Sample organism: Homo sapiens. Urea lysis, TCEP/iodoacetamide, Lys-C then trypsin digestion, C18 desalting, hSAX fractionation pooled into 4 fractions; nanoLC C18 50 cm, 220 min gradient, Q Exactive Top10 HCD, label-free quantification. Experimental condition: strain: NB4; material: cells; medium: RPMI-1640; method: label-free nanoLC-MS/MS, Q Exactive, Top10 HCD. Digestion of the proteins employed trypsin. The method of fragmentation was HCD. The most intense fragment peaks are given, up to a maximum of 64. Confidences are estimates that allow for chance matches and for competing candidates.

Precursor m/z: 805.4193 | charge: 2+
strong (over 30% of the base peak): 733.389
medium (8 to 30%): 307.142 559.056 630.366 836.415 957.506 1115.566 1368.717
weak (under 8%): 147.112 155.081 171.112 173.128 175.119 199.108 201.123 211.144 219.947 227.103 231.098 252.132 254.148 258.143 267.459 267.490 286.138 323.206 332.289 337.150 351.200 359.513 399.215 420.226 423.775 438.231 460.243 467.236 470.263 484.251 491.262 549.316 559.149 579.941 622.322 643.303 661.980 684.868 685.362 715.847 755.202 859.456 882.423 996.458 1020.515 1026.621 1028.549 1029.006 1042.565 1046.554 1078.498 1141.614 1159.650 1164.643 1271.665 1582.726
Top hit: [+43.0058]-TPPGVSAPTEPLLC[+57.0215]K
How sure: high, 99%
Mods: carbamylation on the N-terminus and carbamidomethylation on C14
Elemental formula: C70H116N18O23S
Monoisotopic mass: 1608.8181 Da
Mass error: +3.7 ppm
Bond coverage: 10 of 14
Taxon: Homo sapiens
Residues the ladder does not order: G4-V5, P8-E10, P11-L12
Peak identities: 147.112: y1, 155.081: int PG, 171.112: int PT-CO, 199.108: int PT, 211.144: int PL, 227.103: int EP, 231.098: int TE, 252.132: int PPG, 254.148: int PGV, 258.143: int VSA, 307.142: y2, 351.200: int PPGV, 420.226: y3, 438.231: int PPGVS, 630.366: y5, 684.868: y13 2+, 733.389: y14 2+, 957.506: y8, 1028.549: y9, 1115.566: y10, 1271.665: y12, 1368.717: y13